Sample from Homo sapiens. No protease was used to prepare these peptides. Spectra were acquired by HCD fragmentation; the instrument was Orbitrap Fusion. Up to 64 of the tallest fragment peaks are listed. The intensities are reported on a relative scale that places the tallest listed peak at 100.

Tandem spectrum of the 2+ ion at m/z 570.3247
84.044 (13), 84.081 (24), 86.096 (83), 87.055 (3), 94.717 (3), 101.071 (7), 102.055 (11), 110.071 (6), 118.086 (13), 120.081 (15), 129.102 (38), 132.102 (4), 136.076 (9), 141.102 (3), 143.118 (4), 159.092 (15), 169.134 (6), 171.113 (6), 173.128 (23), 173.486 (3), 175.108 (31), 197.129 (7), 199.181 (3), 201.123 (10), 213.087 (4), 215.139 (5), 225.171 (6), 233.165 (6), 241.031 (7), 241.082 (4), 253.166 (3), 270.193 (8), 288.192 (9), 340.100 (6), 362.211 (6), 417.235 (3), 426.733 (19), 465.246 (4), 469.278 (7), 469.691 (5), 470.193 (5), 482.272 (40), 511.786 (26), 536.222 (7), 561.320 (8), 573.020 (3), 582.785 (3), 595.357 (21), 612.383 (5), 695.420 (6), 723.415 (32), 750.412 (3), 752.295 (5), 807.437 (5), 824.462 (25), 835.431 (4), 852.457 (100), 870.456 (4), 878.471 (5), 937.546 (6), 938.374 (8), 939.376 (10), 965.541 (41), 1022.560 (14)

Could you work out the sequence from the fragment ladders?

For precursor m/z 570.3247 and charge 2+: neutral mass 1138.635 Da.

From the C-terminus, the y series, with water plus one proton (19.018) as its origin:
y1 118.086: +99.068 = V
y2 175.108: +57.022 = G
y3 288.192: +113.084 = L/I
y4 417.235: +129.043 = E
y ion 870.456: +453.221 = a gap of unknown composition
Final y -> MH+: 269.19 = a gap (could be L/I + R, in either order)

With a proton (1.007) as the starting point, the b ladder from the N-terminus reads:
b2 270.193: +269.186 = a gap (could be L/I + R, in either order)
b4 482.272: +212.079 = a gap (could be D + P, in either order)
b5 595.357: +113.085 = L/I
b6 723.415: +128.058 = Q
b7 852.457: +129.042 = E
b8 965.541: +113.084 = L/I
b9 1022.560: +57.019 = G
From the final b ion to the full peptide (MH+, water subtracted): 99.07 = V

Partial sequence: [269.186 Da][212.079 Da]LQELGV. L stands for leucine or isoleucine, which have the same mass.

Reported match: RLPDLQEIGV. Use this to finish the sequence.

The gap of 269.186 is RL, calculated 269.185.
The gap of 212.079 is PD, calculated 212.080.
Calculated mass 1138.635 Da; observed 1138.635 Da.

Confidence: 99%
Explained peaks: y1 (118.09) | y2 (175.11) | y3 (288.19) | y4 (417.24) | y8 (870.46) | b2 (270.19) | b4 (482.27) | b5 (595.36) | b6 (723.42) | b6++ (362.21) | b7 (852.46) | b7++ (426.73) | b8 (965.54) | b9 (1022.56) | b9++ (511.79) | b2-NH3 (253.17) | b4-NH3 (465.25) | b7-NH3 (835.43) | a6 (695.42) | a7 (824.46) | a8 (937.55) | parent-H2O++ (561.32) | int. IG-CO (143.12) | int. IG (171.11) | int. PD (213.09) | E-H2O immonium (84.04) | L/I immonium (86.10) | Q immonium (101.07) | E immonium (102.06)